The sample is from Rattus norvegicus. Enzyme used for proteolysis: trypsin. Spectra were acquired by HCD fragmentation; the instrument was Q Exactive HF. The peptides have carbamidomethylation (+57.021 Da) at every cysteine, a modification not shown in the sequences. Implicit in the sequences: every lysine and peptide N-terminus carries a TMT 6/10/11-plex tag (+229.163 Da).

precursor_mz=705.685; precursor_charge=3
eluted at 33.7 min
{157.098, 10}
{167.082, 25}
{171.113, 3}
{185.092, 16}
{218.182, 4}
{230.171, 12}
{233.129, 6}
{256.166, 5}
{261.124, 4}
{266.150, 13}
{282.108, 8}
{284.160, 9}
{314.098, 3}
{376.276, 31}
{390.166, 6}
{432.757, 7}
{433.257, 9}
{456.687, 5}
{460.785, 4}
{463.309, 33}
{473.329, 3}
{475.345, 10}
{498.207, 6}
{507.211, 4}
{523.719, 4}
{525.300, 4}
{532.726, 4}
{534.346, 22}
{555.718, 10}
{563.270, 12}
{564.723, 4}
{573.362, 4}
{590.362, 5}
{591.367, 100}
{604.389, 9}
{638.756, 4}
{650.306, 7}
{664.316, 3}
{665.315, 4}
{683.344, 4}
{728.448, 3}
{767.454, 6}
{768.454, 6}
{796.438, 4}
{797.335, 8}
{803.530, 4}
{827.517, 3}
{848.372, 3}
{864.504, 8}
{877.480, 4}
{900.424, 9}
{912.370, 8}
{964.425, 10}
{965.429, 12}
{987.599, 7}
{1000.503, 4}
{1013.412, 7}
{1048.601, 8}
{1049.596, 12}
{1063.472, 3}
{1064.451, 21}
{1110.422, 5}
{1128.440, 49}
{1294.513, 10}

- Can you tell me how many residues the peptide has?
  16 amino acid residues.

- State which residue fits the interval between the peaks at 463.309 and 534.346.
  Gap of 71.037 observed, consistent with residue mass 71.037 for alanine (A).

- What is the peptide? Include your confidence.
  MSDSM(+15.99)DTDPSVLGASK
Confidence in the match: near certain, 98%

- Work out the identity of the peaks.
  y1 at 376.276; y2 at 463.309; y3 at 534.346; y4 at 591.367; y8 at 987.599; b3 at 563.270; b4 at 650.306; b5 at 797.335; b6 at 912.370; b7 at 1013.412; b8 at 1128.440; y4-H2O at 573.362; b6-CH4SO at 848.372; b8-H2O at 1110.422; b10-H2O at 1294.513; int PS-CO at 157.098; int PS-H2O at 167.082; int LG at 171.113; int PS at 185.092; int PSV-H2O at 266.150; int PSV at 284.160; int PSVLGA at 525.300; cleaved tag at 230.171
Apparently also in the isolation window: M(+15.99)DATANDVPSPYEVK [z=3] - y2 at 475.345; y3 at 604.389; b4 at 664.316; y4 at 767.454; y5 at 864.504; b7 at 964.425